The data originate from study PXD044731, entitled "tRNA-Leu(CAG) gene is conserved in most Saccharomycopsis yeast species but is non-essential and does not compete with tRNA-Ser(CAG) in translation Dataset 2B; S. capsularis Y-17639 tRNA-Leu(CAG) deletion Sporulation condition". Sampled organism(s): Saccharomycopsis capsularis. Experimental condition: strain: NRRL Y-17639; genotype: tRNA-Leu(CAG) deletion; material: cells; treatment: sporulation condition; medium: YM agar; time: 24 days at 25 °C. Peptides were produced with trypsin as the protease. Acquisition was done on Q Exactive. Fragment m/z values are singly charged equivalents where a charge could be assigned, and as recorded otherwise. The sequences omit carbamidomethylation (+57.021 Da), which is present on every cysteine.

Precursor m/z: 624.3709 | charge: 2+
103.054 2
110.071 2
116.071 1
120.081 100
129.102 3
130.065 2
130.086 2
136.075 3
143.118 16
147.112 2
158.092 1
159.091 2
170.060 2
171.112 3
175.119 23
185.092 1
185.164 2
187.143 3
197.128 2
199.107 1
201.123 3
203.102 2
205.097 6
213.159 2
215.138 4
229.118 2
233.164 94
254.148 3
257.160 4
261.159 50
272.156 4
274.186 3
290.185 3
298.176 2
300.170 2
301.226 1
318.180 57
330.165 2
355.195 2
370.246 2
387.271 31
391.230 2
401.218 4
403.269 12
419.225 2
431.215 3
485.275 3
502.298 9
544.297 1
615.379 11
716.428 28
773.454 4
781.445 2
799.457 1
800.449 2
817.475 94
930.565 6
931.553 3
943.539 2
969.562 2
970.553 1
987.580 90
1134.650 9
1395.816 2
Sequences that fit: {"LFGITTLDLVR": 0.99}
Mods: none
Calculated monoisotopic mass: 1246.7285 Da
Error: -1.0 ppm
Bond coverage: 10 of 10
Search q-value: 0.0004
Order taken from the database: none
What each peak is:
120.08,immonium F
143.12,int GI-CO
158.09,y1-NH3
171.11,int GI
175.12,y1
185.09,int TT-H2O
185.16,int LV-CO
187.14,int IT-CO
197.13,int IT-H2O
201.12,int LD-CO
203.10,int TT
205.10,int FG
213.16,int LV
215.14,int IT
229.12,int LD
233.16,a2
257.16,y2-NH3
261.16,b2
274.19,y2
290.19,a3
300.17,b3-H2O
318.18,b3
330.17,int TLD
370.25,y3-NH3
387.27,y3
419.23,int FGIT
431.22,int TTLD
485.28,y4-NH3
502.30,y4
615.38,y5
716.43,y6
800.45,y7-NH3
817.48,y7
930.57,y8
969.56,y9-H2O
970.55,y9-NH3
987.58,y9
1134.65,y10